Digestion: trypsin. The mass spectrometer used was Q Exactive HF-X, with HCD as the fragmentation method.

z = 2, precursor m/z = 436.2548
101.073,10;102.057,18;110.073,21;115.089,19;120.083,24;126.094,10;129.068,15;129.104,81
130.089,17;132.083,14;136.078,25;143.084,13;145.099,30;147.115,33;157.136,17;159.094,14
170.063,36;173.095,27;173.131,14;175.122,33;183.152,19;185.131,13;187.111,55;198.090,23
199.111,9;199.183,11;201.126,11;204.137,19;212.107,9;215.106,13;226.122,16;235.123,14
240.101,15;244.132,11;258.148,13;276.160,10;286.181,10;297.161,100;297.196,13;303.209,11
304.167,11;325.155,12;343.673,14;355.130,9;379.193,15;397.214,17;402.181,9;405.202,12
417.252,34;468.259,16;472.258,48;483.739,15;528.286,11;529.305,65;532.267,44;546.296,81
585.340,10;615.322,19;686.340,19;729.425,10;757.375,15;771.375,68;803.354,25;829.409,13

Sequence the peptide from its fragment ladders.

The precursor ion (m/z 436.2548, charge 2+) has a neutral mass of 870.495 Da.

We read the y series from the C-terminus, starting from water plus a proton (19.018):
y1 147.115: +128.097 = K
y2 204.137: +57.022 = G
y3 303.209: +99.072 = V
y5 529.305: +226.096 = possibly E + P
y7 729.425: +200.120 = possibly L/I + S, or T + V
Interval from the last y ion to the full peptide (MH+): 142.08 = tentatively A + A

The b ions, taken from the N-terminus, build up from a proton (1.007):
b2 143.084: +142.077 = tentatively A + A
b3 244.132: +101.048 = T

b 244.132 plus y 529.305 differs from the neutral mass plus two protons by 99.07 = V

Sequence with mass gaps: (142.077 Da)TV(226.096 Da)VGK.

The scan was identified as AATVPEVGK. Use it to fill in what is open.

142.077 = AA (calculated 142.074)
226.096 = PE (calculated 226.095)
Total: 870.481 Da calculated, 870.495 Da from the precursor.

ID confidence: 0.99
Ions assigned:
102.057 → imm E
115.089 → a2
129.104 → y1-18
130.089 → y1-17
143.084 → b2
147.115 → y1
187.111 → y2-17
204.137 → y2
226.122 → b3-18
244.132 → b3
286.181 → y3-17
303.209 → y3
529.305 → y5
729.425 → y7